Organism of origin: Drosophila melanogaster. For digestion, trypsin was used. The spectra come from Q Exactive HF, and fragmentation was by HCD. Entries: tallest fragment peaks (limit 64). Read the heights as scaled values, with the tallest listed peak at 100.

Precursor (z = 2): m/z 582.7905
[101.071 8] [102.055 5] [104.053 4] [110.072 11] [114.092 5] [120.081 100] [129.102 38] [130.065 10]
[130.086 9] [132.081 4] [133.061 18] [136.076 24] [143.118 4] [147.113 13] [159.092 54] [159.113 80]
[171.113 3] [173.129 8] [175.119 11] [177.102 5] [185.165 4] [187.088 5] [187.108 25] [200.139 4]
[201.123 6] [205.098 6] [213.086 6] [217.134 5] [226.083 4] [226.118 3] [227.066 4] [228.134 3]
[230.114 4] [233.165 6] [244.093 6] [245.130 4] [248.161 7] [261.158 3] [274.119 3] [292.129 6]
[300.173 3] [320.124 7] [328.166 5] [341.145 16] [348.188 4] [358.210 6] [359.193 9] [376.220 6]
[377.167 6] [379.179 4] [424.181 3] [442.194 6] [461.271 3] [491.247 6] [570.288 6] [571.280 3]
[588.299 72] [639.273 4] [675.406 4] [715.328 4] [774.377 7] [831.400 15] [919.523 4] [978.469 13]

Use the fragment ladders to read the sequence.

The precursor ion at m/z 582.7905 carries charge 2+, so its neutral mass is 1163.566 Da.

y ladder as read from the C-terminus, with water plus a proton (19.018) as the base:
y1 147.113: +128.095 = K
y2 248.161: +101.048 = T
y3 376.220: +128.059 = Q
y4 491.247: +115.027 = D
y5 588.299: +97.052 = P
y6 774.377: +186.078 = W
y7 831.400: +57.023 = G
y8 978.469: +147.069 = F
Delta (MH+ - last y): 186.10 = maybe S + V; order not shown

These singly charged ions give only part of the sequence: (186.10 Da)FGWPDQTK.

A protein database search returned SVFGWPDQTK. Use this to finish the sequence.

186.10 Da is SV, whose residues add up to 186.100.
Peptide mass: 1163.561 Da (calculated).

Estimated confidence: firm, 99%
Annotation: y1 at 147.113, y2 at 248.161, y3 at 376.220, y4 at 491.247, y5 at 588.299, y6 at 774.377, y7 at 831.400, y8 at 978.469, b2 at 187.108, y1-H2O at 129.102, y1-NH3 at 130.086, y3-H2O at 358.210, y3-NH3 at 359.193, y5-H2O at 570.288, y6-NH3^2 at 379.179, a2 at 159.113, int(FG-CO) at 177.102, int(FG) at 205.098, int(PD) at 213.086, int(QT) at 230.114, int(DQ) at 244.093, int(PDQ) at 341.145, int(PDQT) at 442.194, imm. Q at 101.071, imm. F at 120.081, imm. W at 159.092